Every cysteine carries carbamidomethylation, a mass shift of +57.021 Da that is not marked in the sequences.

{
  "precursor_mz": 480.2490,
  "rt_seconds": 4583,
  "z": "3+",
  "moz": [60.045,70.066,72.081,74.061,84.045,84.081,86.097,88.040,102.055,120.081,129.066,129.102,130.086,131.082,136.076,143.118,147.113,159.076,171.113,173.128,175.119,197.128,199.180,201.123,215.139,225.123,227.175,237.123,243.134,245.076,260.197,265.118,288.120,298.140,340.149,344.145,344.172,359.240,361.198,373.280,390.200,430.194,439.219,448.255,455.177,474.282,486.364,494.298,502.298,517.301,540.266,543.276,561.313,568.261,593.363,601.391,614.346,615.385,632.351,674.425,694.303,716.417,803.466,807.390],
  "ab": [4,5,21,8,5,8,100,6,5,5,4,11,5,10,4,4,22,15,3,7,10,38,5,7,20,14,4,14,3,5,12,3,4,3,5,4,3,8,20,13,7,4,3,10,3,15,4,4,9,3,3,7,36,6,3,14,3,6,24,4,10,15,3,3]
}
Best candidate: TYKDEGLASLWR [firm, 99%]
Mods: none | Precursor mass error: -0.0 ppm | Share of listed intensity explained: 45% | Source protein: ADP/ATP translocase (CNAG_06101, J9VY34) | Residues: 68-79 | Taxon: Cryptococcus neoformans | Observed mass: 1437.725 Da | Order not shown by the fragments: T1-Y2, K3-G6
Labelled peaks:
y1+: 175.119
y2+: 361.198
y3+: 474.282
y4+: 561.313
y5+: 632.351
b2+: 265.118
b6+: 694.303
b7+: 807.390
y2-NH3+: 344.172
y5-H2O+: 614.346
a1+: 74.061
a2+: 237.123
internal KDEG: 430.194
imm. S: 60.045
imm. E-H2O: 84.045
imm. K-NH3: 84.081
imm. L/I: 86.097
imm. D: 88.040
imm. E: 102.055
imm. Y: 136.076

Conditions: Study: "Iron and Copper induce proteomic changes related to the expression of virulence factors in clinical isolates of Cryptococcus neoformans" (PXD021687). The sample is from Cryptococcus neoformans VNI. The sample: strain: clinical isolate 2807 (VNI); material: cytoplasmic protein extract of yeast cells; medium: minimal medium. Digestion was done with trypsin. Run on Q Exactive HF.